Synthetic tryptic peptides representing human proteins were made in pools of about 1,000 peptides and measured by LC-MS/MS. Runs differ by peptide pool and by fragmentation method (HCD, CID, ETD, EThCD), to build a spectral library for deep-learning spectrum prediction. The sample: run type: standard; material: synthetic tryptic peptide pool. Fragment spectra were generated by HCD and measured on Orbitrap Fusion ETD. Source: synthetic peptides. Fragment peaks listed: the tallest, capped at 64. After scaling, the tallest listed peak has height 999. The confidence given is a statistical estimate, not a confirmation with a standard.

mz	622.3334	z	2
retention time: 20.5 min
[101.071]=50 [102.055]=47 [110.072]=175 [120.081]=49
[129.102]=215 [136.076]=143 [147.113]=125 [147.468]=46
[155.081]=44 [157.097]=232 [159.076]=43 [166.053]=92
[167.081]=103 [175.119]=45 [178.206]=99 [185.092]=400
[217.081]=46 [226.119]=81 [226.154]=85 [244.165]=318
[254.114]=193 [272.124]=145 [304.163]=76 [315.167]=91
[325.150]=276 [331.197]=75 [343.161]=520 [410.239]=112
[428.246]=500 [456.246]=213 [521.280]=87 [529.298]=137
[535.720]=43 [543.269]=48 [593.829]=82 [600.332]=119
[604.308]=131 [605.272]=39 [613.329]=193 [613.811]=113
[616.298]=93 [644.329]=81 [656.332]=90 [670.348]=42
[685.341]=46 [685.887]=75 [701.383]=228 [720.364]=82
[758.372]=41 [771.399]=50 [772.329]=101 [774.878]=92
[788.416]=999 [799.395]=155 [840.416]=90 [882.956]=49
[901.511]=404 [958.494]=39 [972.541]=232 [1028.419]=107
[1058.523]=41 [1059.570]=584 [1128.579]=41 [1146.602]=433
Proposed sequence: PSSAISTATPSPK [0.99]
Mods: none
Explained intensity: 70%
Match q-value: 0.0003
Peptide ends: one end was not made by the enzyme
Order not fixed by the main ion series: none
Fragment annotation:
mz,ion
147.11,y1
244.17,y2
331.20,y3
428.25,y4
529.30,y5
600.33,y6
701.38,y7
788.42,y8
972.54,y10
1059.57,y11
1146.60,y12
185.09,b2
272.12,b3
343.16,b4
456.25,b5
644.33,b7
129.10,y1-H2O
226.15,y2-H2O
410.24,y4-H2O
521.28,y11-H2O(2+)
167.08,b2-H2O
254.11,b3-H2O
325.15,b4-H2O
157.10,a2
315.17,a4
613.33,precursor-H2O(2+)
613.81,precursor-NH3(2+)
159.08,internal SA